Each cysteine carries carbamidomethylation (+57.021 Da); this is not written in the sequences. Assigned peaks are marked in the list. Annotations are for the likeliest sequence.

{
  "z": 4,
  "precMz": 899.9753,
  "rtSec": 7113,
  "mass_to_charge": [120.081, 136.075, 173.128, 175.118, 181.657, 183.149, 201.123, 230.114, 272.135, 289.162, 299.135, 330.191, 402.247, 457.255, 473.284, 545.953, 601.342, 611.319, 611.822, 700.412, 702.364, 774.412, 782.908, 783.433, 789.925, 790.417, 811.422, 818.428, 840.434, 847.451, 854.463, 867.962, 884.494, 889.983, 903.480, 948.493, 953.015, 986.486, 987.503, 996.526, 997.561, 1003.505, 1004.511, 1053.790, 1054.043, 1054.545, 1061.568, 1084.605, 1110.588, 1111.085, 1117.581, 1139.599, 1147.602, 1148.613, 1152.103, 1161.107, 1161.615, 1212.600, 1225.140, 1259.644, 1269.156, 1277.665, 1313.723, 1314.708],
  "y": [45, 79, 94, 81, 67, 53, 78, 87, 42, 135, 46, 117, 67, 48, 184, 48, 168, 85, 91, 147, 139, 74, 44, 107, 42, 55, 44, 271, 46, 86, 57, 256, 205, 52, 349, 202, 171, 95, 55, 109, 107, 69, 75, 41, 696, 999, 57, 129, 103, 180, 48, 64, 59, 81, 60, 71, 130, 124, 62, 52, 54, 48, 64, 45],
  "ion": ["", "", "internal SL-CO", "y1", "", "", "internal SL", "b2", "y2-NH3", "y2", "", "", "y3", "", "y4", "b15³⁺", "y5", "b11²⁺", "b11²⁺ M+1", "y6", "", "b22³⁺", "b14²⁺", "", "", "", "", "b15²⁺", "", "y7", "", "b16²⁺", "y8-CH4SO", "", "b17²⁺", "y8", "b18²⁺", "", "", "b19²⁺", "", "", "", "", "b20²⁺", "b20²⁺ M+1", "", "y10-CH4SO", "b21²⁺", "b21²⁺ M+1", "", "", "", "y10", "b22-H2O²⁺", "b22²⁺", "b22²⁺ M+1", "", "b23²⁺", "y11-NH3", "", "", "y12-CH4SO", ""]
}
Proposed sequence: TQIADRPARPDETLAVAVSDITQSLTM[Oxidation]VQAINR, probability 0.99
Modifications: oxidation on M27; Formula: C151H258N46O53S; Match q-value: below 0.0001; Protein's organism: Mycobacterium tuberculosis; Precursor neutral mass: 3595.872 Da

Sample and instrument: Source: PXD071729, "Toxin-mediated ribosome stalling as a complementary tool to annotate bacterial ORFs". Sample origin: Mycobacterium tuberculosis H37Rv. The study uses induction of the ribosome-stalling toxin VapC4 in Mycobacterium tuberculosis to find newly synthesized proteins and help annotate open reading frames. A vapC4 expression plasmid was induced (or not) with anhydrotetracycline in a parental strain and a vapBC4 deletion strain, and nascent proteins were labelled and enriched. Digested with trypsin. Instrument used: Orbitrap Eclipse.